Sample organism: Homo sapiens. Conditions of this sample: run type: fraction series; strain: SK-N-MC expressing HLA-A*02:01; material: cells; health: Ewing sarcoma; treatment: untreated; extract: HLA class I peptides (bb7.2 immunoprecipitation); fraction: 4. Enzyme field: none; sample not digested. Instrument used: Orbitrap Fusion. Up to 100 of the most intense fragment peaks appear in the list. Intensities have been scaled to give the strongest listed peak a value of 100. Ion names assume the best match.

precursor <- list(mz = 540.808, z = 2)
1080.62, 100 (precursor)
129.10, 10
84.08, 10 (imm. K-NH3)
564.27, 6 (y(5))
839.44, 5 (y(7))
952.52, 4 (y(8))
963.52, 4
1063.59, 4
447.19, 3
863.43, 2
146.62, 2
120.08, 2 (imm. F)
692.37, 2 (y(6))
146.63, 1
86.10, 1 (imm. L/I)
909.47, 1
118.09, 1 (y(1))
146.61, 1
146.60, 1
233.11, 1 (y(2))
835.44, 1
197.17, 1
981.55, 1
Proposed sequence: KLFKPSFDV (confidence 99%)
Modifications: none; Molecular formula: C53H81N11O13; Monoisotopic mass: 1079.6015 Da; Share of listed intensity explained: 80%; Bonds covered: 6 of 8; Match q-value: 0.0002; Source protein: DNA topoisomerase 2-binding protein 1 (TOPBP1, Q92547); Residues: 831-839; Stretches of unproven order: P5-F7